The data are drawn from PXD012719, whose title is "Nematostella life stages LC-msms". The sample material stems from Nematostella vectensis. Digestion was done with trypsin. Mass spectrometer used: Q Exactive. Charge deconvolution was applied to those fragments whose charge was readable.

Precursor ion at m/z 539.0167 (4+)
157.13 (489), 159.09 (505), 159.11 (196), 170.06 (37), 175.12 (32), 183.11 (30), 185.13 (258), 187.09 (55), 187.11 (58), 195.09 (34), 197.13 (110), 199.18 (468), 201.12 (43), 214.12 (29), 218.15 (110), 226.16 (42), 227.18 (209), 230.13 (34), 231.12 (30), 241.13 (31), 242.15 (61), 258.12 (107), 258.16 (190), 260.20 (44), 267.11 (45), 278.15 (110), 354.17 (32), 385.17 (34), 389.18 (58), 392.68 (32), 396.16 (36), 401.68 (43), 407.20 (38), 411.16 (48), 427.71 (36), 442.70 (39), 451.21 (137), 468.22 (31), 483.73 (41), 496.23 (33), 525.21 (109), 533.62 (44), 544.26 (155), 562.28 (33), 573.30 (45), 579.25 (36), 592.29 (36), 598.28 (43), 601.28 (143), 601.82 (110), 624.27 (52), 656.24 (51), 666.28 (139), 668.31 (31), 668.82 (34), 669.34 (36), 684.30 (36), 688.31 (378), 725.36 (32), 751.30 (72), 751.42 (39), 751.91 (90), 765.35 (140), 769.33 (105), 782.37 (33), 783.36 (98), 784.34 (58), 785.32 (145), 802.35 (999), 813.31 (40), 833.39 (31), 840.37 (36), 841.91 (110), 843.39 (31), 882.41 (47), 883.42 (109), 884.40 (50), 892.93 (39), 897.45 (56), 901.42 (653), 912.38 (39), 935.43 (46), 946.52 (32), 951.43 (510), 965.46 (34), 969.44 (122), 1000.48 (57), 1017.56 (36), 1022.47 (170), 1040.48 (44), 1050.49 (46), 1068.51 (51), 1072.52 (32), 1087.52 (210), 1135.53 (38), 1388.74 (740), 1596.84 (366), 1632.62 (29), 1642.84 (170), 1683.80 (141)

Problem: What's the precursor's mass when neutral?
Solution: It is 2152.038 Da, since (m/z − 1.00728) × 4 gives that value.

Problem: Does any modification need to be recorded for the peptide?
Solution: No modifications to list.

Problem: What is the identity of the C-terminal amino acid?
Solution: It is lysine (K).

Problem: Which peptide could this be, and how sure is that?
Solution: LAWVGHDSSISVVNSGHEMK
Estimated probability: 0.99

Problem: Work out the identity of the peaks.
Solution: 278.15 is y2 | 407.20 is y3 | 544.26 is y4 | 601.28 is y5 | 688.31 is y6 | 802.35 is y7 | 401.68 is y7++ | 901.42 is y8 | 451.21 is y8++ | 1000.48 is y9 | 1087.52 is y10 | 1683.80 is y16 | 185.13 is b2 | 389.18 is y3-H2O | 784.34 is y7-H2O | 785.32 is y7-NH3 | 392.68 is y7-H2O++ | 883.42 is y8-H2O | 884.40 is y8-NH3 | 442.70 is y8-NH3++ | 592.29 is y11-NH3++ | 833.39 is y16-H2O++ | 935.43 is b9-H2O | 468.22 is b9-H2O++ | 157.13 is a2 | 159.11 is SV-CO internal | 183.11 is SI-H2O internal | 187.11 is SV internal | 195.09 is GH internal | 201.12 is SI internal | 214.12 is VN internal | 230.13 is AW-CO internal | 258.12 is AW internal | 267.11 is HE internal | 396.16 is NSGH internal | 411.16 is SGHE internal | 159.09 is imm W

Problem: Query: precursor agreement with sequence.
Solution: The theoretical m/z is 539.0166, which gives an error of +0.3 ppm.

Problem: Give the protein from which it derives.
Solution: Actin-related protein 2/3 complex subunit (NEMVEDRAFT_v1g236117, A7SZA7), residues 222 to 241.

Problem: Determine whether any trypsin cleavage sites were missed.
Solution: No site was missed.

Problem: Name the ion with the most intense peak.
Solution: m/z 802.35 represents y7, namely the last 7 residues (NSGHEMK), charge 1+.